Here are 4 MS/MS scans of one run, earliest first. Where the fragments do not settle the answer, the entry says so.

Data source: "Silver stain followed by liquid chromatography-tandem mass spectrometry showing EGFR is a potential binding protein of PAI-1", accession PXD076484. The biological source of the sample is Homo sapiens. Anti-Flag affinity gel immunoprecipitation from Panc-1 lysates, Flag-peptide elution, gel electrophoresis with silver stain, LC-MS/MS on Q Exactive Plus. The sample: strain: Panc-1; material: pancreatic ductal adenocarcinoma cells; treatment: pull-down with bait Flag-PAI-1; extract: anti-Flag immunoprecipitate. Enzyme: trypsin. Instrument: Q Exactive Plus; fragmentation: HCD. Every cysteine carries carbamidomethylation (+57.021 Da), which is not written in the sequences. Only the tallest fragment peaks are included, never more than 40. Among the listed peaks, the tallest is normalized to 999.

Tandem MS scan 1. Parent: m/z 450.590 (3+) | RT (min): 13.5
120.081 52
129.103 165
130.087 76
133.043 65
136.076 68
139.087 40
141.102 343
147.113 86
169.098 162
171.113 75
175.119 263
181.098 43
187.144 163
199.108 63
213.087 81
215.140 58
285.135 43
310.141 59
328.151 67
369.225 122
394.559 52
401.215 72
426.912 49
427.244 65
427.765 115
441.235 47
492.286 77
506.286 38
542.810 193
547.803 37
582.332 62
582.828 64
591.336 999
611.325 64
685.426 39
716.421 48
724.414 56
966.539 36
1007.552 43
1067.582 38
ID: KHRSRPTSQPR - moderate, 65%; else KAKSPTPSPSPPR - very weak, 10%
Peak labels, assuming the first: y1+ = 175.119 | y9++ = 542.810 | y10++ = 611.325 | y9-NH3+ = 1067.582

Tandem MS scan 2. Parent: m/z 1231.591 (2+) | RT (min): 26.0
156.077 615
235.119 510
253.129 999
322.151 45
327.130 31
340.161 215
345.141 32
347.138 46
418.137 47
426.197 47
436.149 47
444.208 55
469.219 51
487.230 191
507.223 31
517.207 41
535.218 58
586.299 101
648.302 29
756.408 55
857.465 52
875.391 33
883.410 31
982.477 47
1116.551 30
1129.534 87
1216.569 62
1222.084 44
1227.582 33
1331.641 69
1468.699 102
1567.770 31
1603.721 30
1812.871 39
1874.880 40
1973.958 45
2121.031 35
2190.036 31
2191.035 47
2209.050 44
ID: unknown

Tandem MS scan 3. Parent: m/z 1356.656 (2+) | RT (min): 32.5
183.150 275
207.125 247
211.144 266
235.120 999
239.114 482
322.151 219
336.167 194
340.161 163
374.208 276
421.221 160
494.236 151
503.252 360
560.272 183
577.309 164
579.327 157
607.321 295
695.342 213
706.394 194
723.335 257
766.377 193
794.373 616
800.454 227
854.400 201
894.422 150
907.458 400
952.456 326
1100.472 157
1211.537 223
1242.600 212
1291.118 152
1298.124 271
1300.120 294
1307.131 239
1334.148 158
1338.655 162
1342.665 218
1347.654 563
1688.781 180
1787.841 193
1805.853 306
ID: unassigned

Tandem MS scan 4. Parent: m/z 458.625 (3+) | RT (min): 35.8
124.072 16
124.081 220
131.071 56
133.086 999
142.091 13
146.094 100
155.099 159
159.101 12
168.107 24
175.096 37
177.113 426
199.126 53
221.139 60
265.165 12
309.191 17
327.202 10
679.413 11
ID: unassigned